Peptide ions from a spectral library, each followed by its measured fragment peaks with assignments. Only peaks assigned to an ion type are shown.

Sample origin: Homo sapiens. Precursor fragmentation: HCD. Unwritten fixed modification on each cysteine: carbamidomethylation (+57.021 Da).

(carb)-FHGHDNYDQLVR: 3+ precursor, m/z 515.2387
1022.49 ... 15 <y8>
907.47 ... 18 <y7>
793.42 ... 33 <y6>
751.29 ... 15 <b6>
677.32 ... 22 <y11^2>
668.80 ... 12 <y11-NH3^2>
637.25 ... 8 <b5>
630.36 ... 100 <y5>
613.33 ... 11 <y5-NH3>
608.79 ... 17 <y10^2>
600.28 ... 9 <y10-NH3^2>
509.56 ... 9 <precursor-NH3^3>
506.68 ... 13 <b8-NH3^2>
498.30 ... 33 <y4-NH3>
451.88 ... 13 <y11^3>
447.17 ... 10 <internal HGHD>
387.27 ... 46 <y3>
376.15 ... 44 <b6^2>
367.64 ... 17 <b6-NH3^2>
328.14 ... 12 <b2>
319.13 ... 17 <b5^2>
274.19 ... 32 <y2>
195.09 ... 20 <internal HG>
Confidence: secure, 99%

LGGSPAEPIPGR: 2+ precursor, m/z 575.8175
1037.54 ... 9 <y11>
980.52 ... 8 <y10>
923.49 ... 2 <y9>
836.47 ... 100 <y8>
822.44 ... 19 <b9>
739.41 ... 13 <y7>
709.36 ... 3 <b8>
668.38 ... 19 <y6>
612.30 ... 24 <b7>
594.29 ... 13 <b7-H2O>
584.31 ... 3 <a7>
567.31 ... 18 <precursor-H2O^2 M+1>
566.81 ... 18 <precursor-H2O^2>
539.33 ... 91 <y5>
519.27 ... 4 <y11^2>
490.77 ... 2 <y10^2>
483.26 ... 5 <b6>
465.25 ... 4 <b6-H2O>
462.25 ... 9 <y9^2>
442.28 ... 4 <y4>
418.74 ... 95 <y8^2>
412.22 ... 4 <b5>
411.23 ... 3 <internal AEPI>
409.73 ... 3 <y8-H2O^2>
329.19 ... 52 <y3>
315.17 ... 38 <b4>
298.14 ... 10 <internal PAE>
297.16 ... 23 <b4-H2O>
287.17 ... 12 <a4>
232.14 ... 3 <y2>
228.14 ... 8 <b3>
202.08 ... 3 <internal GGS>
175.12 ... 5 <y1>
171.11 ... 12 <b2>
169.10 ... 4 <internal PA>
145.06 ... 4 <internal GS>
Confidence: secure, 99%

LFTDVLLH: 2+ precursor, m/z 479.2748
844.46 ... 14 <y7>
826.45 ... 11 <y7-H2O>
697.38 ... 49 <y6>
679.38 ... 4 <y6-H2O>
671.38 ... 8 <b6-H2O>
596.34 ... 13 <y5>
576.30 ... 5 <b5>
558.29 ... 6 <b5-H2O>
548.31 ... 2 <a5>
481.31 ... 17 <y4>
477.24 ... 2 <b4>
470.27 ... 4 <precursor-H2O^2>
463.22 ... 4 <internal FTDV>
429.23 ... 25 <internal TDVL>
413.73 ... 12 <y7-H2O^2>
382.25 ... 14 <y3>
364.15 ... 4 <internal FTD>
362.21 ... 2 <b3>
346.14 ... 3 <internal FTD-H2O>
328.19 ... 7 <internal DVL>
316.15 ... 35 <internal TDV>
298.14 ... 1 <internal TDV-H2O>
269.16 ... 39 <y2>
261.16 ... 25 <b2>
251.15 ... 7 <y2-H2O>
249.12 ... 4 <internal FT>
233.17 ... 99 <a2>
231.11 ... 1 <internal FT-H2O>
221.13 ... 4 <internal FT-CO>
217.08 ... 8 <internal TD>
215.10 ... 3 <internal DV>
213.16 ... 4 <internal VL>
187.11 ... 2 <internal DV-CO>
156.08 ... 82 <y1>
120.08 ... 100 <imm F>
110.07 ... 21 <imm H>
Confidence: secure, 99%